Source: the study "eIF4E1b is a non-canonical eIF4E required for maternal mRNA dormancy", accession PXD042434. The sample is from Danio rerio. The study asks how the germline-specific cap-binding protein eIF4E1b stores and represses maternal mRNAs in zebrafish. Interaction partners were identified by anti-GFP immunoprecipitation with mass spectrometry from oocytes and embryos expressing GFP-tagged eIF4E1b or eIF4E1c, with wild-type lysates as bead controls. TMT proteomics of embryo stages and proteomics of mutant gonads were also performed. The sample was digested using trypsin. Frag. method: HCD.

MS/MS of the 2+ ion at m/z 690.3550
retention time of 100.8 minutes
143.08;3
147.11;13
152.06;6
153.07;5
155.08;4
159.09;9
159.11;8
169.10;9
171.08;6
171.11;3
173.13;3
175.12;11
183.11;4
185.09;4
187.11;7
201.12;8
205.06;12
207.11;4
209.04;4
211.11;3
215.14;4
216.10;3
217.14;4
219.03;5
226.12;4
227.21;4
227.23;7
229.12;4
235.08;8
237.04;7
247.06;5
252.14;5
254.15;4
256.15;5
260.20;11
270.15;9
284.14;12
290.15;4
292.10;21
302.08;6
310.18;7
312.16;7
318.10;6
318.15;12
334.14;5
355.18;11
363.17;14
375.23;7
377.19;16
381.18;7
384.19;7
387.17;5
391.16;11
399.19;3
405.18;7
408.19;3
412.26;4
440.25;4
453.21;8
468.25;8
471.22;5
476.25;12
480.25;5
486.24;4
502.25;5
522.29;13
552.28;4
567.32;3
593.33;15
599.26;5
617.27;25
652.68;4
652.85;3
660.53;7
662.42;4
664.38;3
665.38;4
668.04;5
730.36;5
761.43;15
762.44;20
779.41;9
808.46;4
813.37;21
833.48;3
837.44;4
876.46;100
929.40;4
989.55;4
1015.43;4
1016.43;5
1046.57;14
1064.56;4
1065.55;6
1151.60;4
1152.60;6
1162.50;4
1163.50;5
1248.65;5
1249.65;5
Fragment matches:
y7	876.46
int PWAFD	617.27
int SM(ox)G	292.10
y5	593.33
a4	363.17
y9	1046.57
y1	147.11
y4	522.29
int M(ox)GL	318.15
y2	260.20
b4	391.16
int PWA	355.18
b2-H2O	169.10
y6	779.41
immonium W	159.09
b3-CH4SO	270.15
a2	159.11
y3	375.23
int SM(ox)GL	405.18
b2	187.11
int PWAFDL	730.36
int PWAF	502.25
b3	334.14
y8	989.55
b5-H2O	486.24
b5-CH4SO	440.25
Peptide call: VSM(ox)GLPWAFDLK - 0.99
Precursor mass error: -0.0 ppm
Bonds covered: 10 of 11
Protein's organism: Danio rerio
Precursor neutral mass: 1378.695 Da
Order not fixed by the main ion series: V1-S2